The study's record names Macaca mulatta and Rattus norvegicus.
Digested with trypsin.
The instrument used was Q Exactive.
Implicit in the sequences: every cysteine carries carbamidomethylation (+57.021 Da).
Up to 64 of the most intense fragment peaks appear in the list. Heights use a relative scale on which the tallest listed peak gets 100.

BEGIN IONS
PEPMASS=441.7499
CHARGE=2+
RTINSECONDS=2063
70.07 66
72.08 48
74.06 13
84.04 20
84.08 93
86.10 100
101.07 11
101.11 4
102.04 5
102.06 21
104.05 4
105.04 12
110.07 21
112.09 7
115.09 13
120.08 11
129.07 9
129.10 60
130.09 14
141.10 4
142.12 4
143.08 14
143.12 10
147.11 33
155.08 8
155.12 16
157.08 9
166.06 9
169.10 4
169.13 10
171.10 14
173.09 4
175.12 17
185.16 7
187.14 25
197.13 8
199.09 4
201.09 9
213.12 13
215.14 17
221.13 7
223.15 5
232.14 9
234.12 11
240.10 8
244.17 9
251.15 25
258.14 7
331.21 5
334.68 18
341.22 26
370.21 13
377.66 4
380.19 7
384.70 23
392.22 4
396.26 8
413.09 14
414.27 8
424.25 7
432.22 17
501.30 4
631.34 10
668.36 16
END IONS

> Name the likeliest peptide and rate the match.
ITPTEPPK
Confidence in the match: 0.95

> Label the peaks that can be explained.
{"y1+": 147.11, "y2+": 244.17, "y3+": 341.22, "y6+": 668.36, "y6++": 334.68, "b2+": 215.14, "y1-H2O+": 129.10, "y1-NH3+": 130.09, "b2-H2O+": 197.13, "a2+": 187.14, "imm P": 70.07, "imm T": 74.06, "imm E-H2O": 84.04, "imm K-NH3": 84.08, "imm L/I": 86.10, "imm K": 101.11, "imm E": 102.06}